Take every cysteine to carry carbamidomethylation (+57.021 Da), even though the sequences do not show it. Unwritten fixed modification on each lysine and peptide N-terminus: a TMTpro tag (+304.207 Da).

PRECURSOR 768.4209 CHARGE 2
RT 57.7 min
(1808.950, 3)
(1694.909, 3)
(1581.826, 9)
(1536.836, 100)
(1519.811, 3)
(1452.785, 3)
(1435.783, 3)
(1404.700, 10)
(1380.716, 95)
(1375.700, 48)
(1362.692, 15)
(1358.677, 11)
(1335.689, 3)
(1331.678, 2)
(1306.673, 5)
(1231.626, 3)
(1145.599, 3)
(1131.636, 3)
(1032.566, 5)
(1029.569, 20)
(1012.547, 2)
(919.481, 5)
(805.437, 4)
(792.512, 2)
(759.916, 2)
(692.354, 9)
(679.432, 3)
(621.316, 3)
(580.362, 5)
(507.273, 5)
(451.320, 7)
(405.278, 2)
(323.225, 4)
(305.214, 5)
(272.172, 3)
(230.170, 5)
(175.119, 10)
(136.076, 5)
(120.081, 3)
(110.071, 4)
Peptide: SDNALNLVTER (99%)
Elemental formula: C58[13C]7H111N17[15N]2O23
Theoretical neutral mass: 1534.8276 Da
Share of listed intensity explained: 16%
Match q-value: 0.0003
Source protein: Prickle-like protein 1 (Prickle1, Q71QF9)
Observed mass: 1534.827 Da
Order not fixed by the main ion series: S1-D2, T9-E10
Matched peaks:
* 175.119 = y1
* 305.214 = intact tag
* 507.273 = b2
* 621.316 = b3
* 692.354 = b4
* 805.437 = b5
* 919.481 = b6
* 1012.547 = y9-NH3
* 1029.569 = y9
* 1032.566 = b7
* 1131.636 = b8

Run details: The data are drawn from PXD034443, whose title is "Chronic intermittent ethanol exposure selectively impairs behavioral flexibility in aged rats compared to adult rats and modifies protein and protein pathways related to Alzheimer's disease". The sample was obtained from Rattus norvegicus. The protease here was trypsin. MS/MS acquired on Q Exactive HF.